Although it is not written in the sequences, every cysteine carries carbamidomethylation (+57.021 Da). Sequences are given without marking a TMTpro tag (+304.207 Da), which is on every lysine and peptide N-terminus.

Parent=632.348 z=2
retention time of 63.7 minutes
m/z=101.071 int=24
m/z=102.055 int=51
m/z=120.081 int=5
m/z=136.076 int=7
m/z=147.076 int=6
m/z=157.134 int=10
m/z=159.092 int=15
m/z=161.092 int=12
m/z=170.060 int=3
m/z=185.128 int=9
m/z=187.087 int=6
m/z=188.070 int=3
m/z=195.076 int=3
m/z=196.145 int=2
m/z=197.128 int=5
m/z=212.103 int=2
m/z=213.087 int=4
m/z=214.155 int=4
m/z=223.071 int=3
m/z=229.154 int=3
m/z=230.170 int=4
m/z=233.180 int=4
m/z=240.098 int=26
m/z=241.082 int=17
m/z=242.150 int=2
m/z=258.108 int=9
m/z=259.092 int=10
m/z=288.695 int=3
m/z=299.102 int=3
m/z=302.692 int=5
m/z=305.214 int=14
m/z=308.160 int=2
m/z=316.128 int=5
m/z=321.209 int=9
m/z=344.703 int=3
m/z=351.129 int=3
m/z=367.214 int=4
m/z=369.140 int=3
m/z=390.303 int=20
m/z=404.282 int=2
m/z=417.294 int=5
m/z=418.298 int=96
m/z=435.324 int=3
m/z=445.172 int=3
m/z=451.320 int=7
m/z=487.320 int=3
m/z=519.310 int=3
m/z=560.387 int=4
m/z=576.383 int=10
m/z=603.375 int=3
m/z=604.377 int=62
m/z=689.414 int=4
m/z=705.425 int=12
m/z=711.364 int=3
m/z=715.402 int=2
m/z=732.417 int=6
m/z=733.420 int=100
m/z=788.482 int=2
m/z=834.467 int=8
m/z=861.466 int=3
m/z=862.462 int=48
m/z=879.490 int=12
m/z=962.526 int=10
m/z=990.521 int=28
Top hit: LWEEQLAA
Estimated confidence: near certain
Could also be: n/a
Modifications: only the fixed ones; Matched intensity: 79%; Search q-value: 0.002; Protein's organism: Homo sapiens; Measured neutral mass: 1262.681 Da; Cleavage: one end was not made by the enzyme
Fragment annotation:
| m/z | ion |
|---|---|
| 101.071 | Imm-Q |
| 102.055 | Imm-E |
| 157.134 | int. LA-CO |
| 159.092 | Imm-W |
| 161.092 | y2 |
| 185.128 | int. LA |
| 214.155 | int. QL-CO |
| 240.098 | int. EQ-H2O |
| 241.082 | int. EE-H2O |
| 242.150 | int. QL |
| 258.108 | int. EQ |
| 259.092 | int. EE |
| 305.214 | cleaved tag |
| 316.128 | int. WE |
| 390.303 | a1 |
| 418.298 | b1 |
| 445.172 | int. WEE |
| 576.383 | a2 |
| 604.377 | b2 |
| 705.425 | a3 |
| 715.402 | b3-H2O |
| 733.420 | b3 |
| 834.467 | a4 |
| 862.462 | b4 |
| 962.526 | a5 |
| 990.521 | b5 |

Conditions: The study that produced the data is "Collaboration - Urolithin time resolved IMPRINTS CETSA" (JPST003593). Sample source (organism): Homo sapiens. Experimental condition: strain: HEK293; material: cells; fraction: 8. The sample was digested using trypsin. Note that the data were acquired on Q Exactive with HCD fragmentation.